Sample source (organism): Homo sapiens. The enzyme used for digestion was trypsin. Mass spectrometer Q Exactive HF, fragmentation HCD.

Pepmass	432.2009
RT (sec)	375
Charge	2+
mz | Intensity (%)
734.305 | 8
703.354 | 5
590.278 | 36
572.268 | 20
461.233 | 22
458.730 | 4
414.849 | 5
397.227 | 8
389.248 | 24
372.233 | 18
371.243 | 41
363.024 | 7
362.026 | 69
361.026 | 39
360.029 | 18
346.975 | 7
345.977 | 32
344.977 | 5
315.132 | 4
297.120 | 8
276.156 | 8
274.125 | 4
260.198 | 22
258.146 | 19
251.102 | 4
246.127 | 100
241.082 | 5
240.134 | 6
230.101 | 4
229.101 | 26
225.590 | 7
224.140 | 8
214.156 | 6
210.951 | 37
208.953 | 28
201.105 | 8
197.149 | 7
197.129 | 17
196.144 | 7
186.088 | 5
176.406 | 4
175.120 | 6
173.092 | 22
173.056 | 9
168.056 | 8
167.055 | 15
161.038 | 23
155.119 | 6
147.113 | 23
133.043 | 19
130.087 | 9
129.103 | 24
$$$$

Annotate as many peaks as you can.
* 147.113 = y1
* 276.156 = y2
* 461.233 = y4
* 590.278 = y5
* 703.354 = y6
* 274.125 = b2
* 129.103 = y1-H2O
* 130.087 = y1-NH3
* 258.146 = y2-H2O
* 572.268 = y5-H2O
* 133.043 = a1
* 246.127 = a2
* 297.120 = int. EGQ-H2O
* 315.132 = int. EGQ

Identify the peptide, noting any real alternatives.
C(cam)IEGQEK
Probability correct: 0.99

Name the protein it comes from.
Coagulation factor XIII B chain (F13B, P05160), residues 327 to 333.

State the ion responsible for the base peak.
That peak, m/z 246.127, is a2: the first 2 residues (CI), charge 1+, minus CO.

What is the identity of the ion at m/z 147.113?
m/z 147.113 is labelled y1, which refers to the last residue (K), charge 1+.